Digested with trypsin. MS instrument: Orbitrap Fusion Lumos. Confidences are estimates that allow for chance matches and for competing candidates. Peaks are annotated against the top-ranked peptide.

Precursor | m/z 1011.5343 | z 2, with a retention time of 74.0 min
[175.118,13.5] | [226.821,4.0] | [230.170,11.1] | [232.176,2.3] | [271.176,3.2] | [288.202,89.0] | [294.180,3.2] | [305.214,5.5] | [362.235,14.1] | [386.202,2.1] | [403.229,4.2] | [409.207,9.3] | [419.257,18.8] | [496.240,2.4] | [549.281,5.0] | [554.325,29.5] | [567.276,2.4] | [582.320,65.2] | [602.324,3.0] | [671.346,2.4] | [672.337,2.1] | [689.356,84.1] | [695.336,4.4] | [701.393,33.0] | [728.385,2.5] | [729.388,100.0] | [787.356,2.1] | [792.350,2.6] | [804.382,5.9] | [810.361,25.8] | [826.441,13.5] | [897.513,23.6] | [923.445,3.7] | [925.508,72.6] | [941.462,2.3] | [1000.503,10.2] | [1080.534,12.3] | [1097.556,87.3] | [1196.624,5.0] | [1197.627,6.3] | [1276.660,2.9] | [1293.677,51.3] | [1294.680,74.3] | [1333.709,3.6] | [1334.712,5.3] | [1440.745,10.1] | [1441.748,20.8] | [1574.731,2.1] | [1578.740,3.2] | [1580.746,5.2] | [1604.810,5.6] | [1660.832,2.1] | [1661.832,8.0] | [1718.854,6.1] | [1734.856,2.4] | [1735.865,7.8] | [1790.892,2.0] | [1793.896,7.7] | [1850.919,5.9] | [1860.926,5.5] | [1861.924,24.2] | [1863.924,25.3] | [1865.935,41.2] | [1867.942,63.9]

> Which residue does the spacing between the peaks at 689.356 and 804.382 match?
Observed difference: 115.026. Matching residue: aspartate (D). Residue mass: 115.027.

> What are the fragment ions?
[(175.118, "y1"), (271.176, "y2-NH3"), (288.202, "y2"), (294.180, "int. PVP"), (305.214, "tag ion"), (362.235, "b1"), (386.202, "y3-NH3"), (403.229, "y3"), (409.207, "int. PPVD"), (419.257, "b2"), (496.240, "int. PPVDS"), (549.281, "y10²⁺"), (554.325, "a3"), (567.276, "int. PPVDSA"), (582.320, "b3"), (602.324, "y5"), (671.346, "y6-H2O"), (689.356, "y6"), (701.393, "a4"), (729.388, "b4"), (787.356, "y7-NH3"), (804.382, "y7"), (826.441, "b5"), (897.513, "a6"), (925.508, "b6"), (1000.503, "y9"), (1080.534, "y10-NH3"), (1097.556, "y10"), (1196.624, "y11"), (1197.627, "y11 13C"), (1276.660, "y12-NH3"), (1293.677, "y12"), (1294.680, "y12 13C"), (1333.709, "b10"), (1334.712, "b10 13C"), (1440.745, "y13"), (1660.832, "y15"), (1734.856, "b14")]

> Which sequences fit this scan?
1) [TMTpro]-GGYFPVPPVDSAQDIR (prob. 0.99)

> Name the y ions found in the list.
y1, y2, y3, y5, y6, y7, y9, y10, y11, y12, y13 and y15.

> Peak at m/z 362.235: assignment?
Identity of m/z 362.235: b1 - the first residue (G), charge 1+.